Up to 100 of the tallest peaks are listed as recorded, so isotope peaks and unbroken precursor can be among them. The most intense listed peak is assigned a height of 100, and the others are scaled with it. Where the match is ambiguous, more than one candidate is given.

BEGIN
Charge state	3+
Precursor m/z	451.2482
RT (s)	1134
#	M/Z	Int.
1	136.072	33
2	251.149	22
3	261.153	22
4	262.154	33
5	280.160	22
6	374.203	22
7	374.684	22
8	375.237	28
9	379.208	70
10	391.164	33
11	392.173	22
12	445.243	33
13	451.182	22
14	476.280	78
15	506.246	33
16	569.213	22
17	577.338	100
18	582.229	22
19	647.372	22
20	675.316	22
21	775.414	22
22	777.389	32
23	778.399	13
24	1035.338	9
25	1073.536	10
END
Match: LHQPVAETTISR
Chance of being right: 99%
Formula: C58H98N18O19
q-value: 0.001
Protein: Uncharacterized protein LOC101504301 (LOC101504301, A0A1S2XEH2)
Protein positions: 84-95
Measured neutral mass: 1350.723 Da
Assigned peaks:
  262.154 y2 +SR
  375.237 y3 +I
  476.280 y4 +T
  577.338 y5 +T
  251.149 b2 +LH
  379.208 b3 +Q
  775.414 b7
  280.160 y5-H2O(2+)
  445.243 precursor-H2O(3+)

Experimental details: Source species: Cicer arietinum. Proteins were cut into peptides with trypsin. Instrument = TripleTOF 6600.